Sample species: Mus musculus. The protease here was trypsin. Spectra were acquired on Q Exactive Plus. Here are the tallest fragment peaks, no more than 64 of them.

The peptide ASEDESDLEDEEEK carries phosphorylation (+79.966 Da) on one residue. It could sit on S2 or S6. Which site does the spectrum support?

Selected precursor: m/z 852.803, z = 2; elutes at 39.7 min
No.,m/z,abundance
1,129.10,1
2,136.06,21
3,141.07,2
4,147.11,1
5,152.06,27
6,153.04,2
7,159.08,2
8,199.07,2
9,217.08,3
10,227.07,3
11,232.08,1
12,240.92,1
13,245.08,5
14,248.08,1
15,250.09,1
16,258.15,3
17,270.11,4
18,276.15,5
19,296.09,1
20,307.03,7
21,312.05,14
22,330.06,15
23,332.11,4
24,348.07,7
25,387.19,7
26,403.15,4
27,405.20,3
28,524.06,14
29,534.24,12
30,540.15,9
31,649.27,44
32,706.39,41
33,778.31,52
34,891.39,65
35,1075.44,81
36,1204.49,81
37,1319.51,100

S6 carries the modification: ASEDES[+79.9663]DLEDEEEK. A modification at S6 accounts for b2 at 159.08 and b4 at 403.15, whereas one at S2 does not.

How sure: very high
Interpreted peaks: y1-H2O = 129.10 | b2-H2O = 141.07 | y1 = 147.11 | b2 = 159.08 | internal SE-H2O = 199.07 | internal SE = 217.08 | internal ED-H2O = 227.07 | internal ED = 245.08 | y2-H2O = 258.15 | b3-H2O = 270.11 | y2 = 276.15 | internal SED = 332.11 | y3-H2O = 387.19 | b4 = 403.15 | y3 = 405.20 | y4 = 534.24 | y5 = 649.27 | y6 = 778.31 | y7 = 891.39 | y9-H3PO4 = 1075.44 | y10-H3PO4 = 1204.49 | y11-H3PO4 = 1319.51